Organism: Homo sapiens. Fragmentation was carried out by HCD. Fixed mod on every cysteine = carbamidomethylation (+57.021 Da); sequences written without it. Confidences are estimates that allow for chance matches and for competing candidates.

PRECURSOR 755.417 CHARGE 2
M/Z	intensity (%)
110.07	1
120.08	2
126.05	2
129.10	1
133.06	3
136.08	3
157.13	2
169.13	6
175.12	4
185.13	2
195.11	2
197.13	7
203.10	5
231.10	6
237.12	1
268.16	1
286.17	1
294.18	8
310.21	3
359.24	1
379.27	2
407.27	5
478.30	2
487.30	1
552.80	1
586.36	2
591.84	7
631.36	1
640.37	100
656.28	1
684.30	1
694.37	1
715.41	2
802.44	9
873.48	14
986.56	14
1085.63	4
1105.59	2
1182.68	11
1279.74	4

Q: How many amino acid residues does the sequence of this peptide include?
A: Length: 14 residues.

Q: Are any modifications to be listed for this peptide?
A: No modifications to list.

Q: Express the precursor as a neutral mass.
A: Computed: 1508.819 Da. Method: (m/z − 1.00728) × 2.

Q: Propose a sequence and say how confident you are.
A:
* TEPPVLASEVQALR (0.99)

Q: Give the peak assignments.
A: int. LA-CO at 157.13 | int. PV-CO at 169.13 | y1 at 175.12 | int. LA at 185.13 | int. PP at 195.11 | int. PV at 197.13 | a2 at 203.10 | b2 at 231.10 | int. PPV at 294.18 | int. PVL at 310.21 | y3 at 359.24 | int. PPVL at 407.27 | int. PPVLA at 478.30 | y4 at 487.30 | y5 at 586.36 | y11++ at 591.84 | y12-H2O++ at 631.36 | y12++ at 640.37 | y6 at 715.41 | y7 at 802.44 | y8 at 873.48 | y9 at 986.56 | y10 at 1085.63 | y11 at 1182.68 | y12 at 1279.74

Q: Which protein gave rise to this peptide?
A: Tenascin-X (TNXB, P22105), residues 91 to 104.

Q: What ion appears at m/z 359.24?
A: m/z: 359.24 | Ion: y3 | Description: the last 3 residues (ALR), charge 1+

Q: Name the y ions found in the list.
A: y1, y3, y4, y5, y6, y7, y8, y9, y10, y11 and y12.